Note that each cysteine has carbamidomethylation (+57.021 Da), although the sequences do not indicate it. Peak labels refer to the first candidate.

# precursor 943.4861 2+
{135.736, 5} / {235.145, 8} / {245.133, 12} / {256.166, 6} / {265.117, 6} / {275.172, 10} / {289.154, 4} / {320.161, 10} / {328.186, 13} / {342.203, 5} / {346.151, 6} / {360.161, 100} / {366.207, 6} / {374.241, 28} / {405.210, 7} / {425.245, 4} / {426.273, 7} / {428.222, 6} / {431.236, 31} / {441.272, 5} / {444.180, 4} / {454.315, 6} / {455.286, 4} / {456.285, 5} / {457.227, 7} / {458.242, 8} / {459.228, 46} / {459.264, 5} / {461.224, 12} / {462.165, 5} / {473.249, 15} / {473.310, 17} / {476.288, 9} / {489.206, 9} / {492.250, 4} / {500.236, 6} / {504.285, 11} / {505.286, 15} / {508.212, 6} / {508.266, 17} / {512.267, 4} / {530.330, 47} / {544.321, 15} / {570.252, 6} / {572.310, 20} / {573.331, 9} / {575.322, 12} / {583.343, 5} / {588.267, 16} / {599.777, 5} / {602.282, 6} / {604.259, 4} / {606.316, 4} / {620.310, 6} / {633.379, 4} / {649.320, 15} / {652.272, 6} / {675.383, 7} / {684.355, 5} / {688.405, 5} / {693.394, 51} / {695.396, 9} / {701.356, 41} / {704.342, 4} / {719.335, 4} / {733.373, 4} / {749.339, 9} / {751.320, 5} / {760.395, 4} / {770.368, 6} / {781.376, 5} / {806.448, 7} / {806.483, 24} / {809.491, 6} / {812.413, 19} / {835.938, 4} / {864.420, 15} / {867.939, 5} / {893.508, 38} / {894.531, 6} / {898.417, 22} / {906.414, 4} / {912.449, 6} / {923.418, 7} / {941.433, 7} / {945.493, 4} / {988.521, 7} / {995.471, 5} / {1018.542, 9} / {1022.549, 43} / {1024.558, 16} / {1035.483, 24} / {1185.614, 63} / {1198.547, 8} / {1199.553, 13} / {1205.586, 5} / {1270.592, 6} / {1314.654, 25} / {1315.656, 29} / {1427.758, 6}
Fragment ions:
m/z 245.13: b(2)
m/z 256.17: GVV internal
m/z 275.17: y(2)
m/z 320.16: YGV internal
m/z 328.19: LDV internal
m/z 342.20: VLE internal
m/z 360.16: b(3)
m/z 374.24: y(3)
m/z 431.24: a(4)
m/z 441.27: LDVL internal
m/z 456.29: y(4)-NH3
m/z 457.23: DVLE internal
m/z 459.23: b(4)
m/z 473.31: y(4)
m/z 530.33: y(5)
m/z 544.32: a(5)
m/z 572.31: b(5)
m/z 649.32: y(11)-NH3 2+
m/z 693.39: y(6)
m/z 701.36: b(6)
m/z 806.48: y(7)
m/z 812.41: y(14)-H2O 2+
m/z 864.42: b(7)
m/z 893.51: y(8)
m/z 1022.55: y(9)
m/z 1185.61: y(10)
m/z 1314.65: y(11)
m/z 1315.66: y(11) isotope
m/z 1427.76: y(12)
Candidate: MLDVLEYESLYGVVQK - 0.99
Molecular formula: C86H136N18O27S; Calculated mass: 1884.9543 Da; Precursor mass error: +1.8 ppm; Explained intensity: 59%; Bonds covered: 13 of 15; Measured neutral mass: 1884.958 Da

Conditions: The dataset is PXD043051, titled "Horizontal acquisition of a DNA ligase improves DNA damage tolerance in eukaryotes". The sample was prepared from Adineta vaga. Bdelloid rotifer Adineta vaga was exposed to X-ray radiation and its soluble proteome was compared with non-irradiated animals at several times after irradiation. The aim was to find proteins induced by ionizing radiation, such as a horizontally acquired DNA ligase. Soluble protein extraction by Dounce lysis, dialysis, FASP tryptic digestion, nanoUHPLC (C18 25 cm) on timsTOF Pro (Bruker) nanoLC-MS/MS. Recorded for this sample: material: whole animal soluble protein extract. The proteins were cleaved with trypsin. The data come from timsTOF Pro.